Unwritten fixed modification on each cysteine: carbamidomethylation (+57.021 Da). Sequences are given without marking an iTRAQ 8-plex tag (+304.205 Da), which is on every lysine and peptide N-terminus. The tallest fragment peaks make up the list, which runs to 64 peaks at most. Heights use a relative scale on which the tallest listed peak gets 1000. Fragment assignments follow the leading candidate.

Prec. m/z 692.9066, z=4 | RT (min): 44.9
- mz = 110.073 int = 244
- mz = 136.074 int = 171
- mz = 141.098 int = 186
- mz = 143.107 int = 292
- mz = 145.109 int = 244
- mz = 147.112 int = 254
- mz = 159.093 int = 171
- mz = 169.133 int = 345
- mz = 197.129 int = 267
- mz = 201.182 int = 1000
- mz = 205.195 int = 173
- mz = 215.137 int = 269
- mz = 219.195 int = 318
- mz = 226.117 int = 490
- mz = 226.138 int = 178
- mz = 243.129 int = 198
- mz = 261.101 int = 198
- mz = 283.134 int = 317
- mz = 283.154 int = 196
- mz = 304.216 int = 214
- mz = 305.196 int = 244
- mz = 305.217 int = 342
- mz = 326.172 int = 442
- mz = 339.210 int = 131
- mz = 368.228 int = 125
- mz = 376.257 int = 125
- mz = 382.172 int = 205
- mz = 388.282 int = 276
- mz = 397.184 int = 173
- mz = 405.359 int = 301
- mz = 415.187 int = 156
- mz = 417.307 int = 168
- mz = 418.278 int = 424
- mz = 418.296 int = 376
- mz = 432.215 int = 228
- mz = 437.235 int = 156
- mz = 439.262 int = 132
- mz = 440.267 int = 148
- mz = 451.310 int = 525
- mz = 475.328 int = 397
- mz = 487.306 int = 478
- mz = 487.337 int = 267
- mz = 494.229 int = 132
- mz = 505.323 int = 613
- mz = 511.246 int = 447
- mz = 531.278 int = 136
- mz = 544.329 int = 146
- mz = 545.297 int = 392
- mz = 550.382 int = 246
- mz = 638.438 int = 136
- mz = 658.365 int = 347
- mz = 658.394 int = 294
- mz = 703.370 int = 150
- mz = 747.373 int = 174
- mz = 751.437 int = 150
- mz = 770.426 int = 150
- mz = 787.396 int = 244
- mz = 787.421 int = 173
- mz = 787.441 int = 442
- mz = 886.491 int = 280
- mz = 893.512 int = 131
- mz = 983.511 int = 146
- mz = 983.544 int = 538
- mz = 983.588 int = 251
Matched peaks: y3 (432.215); y4 (545.297); y6 (787.421); y7 (886.491); y8 (983.544); b1 (418.296); b2 (505.323); y3-NH3 (415.187)
Ranked matches:
#1 ISPIQKPQGLDPVEILQER - 90%
PTMs: only the fixed ones | Formula: C110[13C]14H210N32[15N]2O36 | Monoisotopic mass: 2767.6057 Da | Precursor error: -3.0 ppm | Order taken from the database: P3-D11, E14-I15, Q17-R19

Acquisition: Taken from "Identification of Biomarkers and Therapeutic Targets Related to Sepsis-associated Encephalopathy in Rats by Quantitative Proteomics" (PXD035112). Organism: Rattus norvegicus. Sample details: strain: Sprague-Dawley; material: whole brain tissue; time: 24 h after surgery; mixed groups: cecal ligation and puncture sepsis and sham surgery. Protein cleavage by trypsin. MS/MS acquired on TripleTOF 5600.